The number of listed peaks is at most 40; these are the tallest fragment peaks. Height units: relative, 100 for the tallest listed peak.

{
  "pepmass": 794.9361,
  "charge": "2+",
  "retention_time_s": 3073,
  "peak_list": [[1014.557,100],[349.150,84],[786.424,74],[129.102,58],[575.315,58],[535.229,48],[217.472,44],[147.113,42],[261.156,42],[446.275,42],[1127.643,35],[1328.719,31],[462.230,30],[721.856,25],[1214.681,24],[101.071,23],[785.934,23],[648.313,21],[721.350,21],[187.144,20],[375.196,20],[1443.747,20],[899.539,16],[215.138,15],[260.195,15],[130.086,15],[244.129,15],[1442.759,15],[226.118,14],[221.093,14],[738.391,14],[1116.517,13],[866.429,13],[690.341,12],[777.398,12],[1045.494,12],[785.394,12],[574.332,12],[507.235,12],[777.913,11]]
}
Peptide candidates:
1) LTSNLRTIDLSNNK (99%)
Modified residues: none | Theoretical neutral mass: 1587.8580 Da | Share of listed intensity explained: 58% | Cleavages seen: 8 of 13 | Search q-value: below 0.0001 | Protein match: Leucine-rich repeat-containing protein 57 (Lrrc57, Q9D1G5) | Taxon: Mus musculus | Order not fixed by the main ion series: S3-I8
Ions assigned:
| m/z | ion |
|---|---|
| 129.102 | y1-H2O |
| 130.086 | y1-NH3 |
| 147.113 | y1 |
| 187.144 | a2 |
| 215.138 | b2 |
| 244.129 | y2-NH3 |
| 261.156 | y2 |
| 375.196 | y3 |
| 462.230 | y4 |
| 575.315 | y5 |
| 690.341 | y6 |
| 738.391 | y13^2 |
| 785.934 | p-H2O^2 |
| 786.424 | p-NH3^2 |
| 899.539 | b8 |
| 1014.557 | b9 |
| 1127.643 | b10 |
| 1214.681 | b11 |
| 1328.719 | b12 |
| 1442.759 | b13 |

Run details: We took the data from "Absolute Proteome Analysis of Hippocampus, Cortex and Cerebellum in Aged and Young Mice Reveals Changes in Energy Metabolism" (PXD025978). Taxonomy: Mus musculus. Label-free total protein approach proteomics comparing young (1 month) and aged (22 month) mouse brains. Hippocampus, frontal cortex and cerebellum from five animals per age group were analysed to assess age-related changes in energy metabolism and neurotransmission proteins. Sample conditions: strain: C57BL/10J; extract: SDS lysate, MED FASP LysC and trypsin digest. Proteolysis was carried out with trypsin. Run on Q Exactive HF, fragmented with HCD.